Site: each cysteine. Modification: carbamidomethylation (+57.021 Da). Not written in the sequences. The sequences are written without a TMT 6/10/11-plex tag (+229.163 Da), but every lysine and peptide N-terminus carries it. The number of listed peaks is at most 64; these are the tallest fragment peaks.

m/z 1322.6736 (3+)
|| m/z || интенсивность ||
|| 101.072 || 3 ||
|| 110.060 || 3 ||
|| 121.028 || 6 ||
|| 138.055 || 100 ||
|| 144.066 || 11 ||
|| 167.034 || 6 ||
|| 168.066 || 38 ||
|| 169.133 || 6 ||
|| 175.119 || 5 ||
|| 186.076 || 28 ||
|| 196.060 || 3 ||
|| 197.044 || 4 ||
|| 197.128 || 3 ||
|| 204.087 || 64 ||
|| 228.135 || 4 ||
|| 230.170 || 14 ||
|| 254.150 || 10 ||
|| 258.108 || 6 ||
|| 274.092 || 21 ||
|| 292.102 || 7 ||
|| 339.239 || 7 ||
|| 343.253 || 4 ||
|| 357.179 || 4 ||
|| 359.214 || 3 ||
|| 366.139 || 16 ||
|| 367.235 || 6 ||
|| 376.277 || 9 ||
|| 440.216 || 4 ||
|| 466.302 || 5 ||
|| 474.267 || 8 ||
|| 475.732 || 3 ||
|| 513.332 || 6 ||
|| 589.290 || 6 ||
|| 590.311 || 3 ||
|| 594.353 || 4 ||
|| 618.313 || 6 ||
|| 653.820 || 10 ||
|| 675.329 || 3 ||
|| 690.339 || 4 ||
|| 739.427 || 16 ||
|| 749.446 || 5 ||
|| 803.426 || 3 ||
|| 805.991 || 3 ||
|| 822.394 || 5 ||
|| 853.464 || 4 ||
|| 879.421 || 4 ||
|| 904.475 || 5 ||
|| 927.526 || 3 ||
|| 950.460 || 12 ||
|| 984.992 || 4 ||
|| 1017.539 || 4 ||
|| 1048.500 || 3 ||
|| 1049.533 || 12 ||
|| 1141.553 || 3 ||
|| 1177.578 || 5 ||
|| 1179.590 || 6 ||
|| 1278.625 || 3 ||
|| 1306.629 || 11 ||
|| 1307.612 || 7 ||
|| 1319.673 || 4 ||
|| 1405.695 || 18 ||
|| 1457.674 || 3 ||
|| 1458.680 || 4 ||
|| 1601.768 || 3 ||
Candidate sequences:
1) ECVGFGAVQEVPVGLVQPASAALYDYYNPEHK - almost certain, 99%
Chemical formula: C175[13C]8H275N41[15N]2O53S
Calculated mass: 3965.0075 Da
Bonds covered: 17 of 31
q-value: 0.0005
Protein: C4a anaphylatoxin (LOC481722, A0A8P0PB17)
Residues: 1688-1719
Organism: Canis lupus
What each peak is:
101.07,imm Q
228.14,int GAV
230.17,tag ion
254.15,int PVG
359.21,b1
367.24,int PVGL
376.28,y1
466.30,int PVGLV
513.33,y2
590.31,y7²⁺
618.31,b3
675.33,b4
739.43,y4
822.39,b5
853.46,y5
879.42,b6
950.46,b7
1048.50,y16²⁺
1049.53,b8
1177.58,b9
1179.59,y7
1278.63,a10
1306.63,b10
1405.70,b11
1457.67,y9
1458.68,y9 13C

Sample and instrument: The biological material was derived from Canis lupus familiaris. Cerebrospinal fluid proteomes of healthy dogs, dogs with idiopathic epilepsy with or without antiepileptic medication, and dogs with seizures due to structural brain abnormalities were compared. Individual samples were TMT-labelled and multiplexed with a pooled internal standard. Recorded for this sample: material: cerebrospinal fluid. Digestion protease: trypsin. Acquisition instrument: Q Exactive Plus.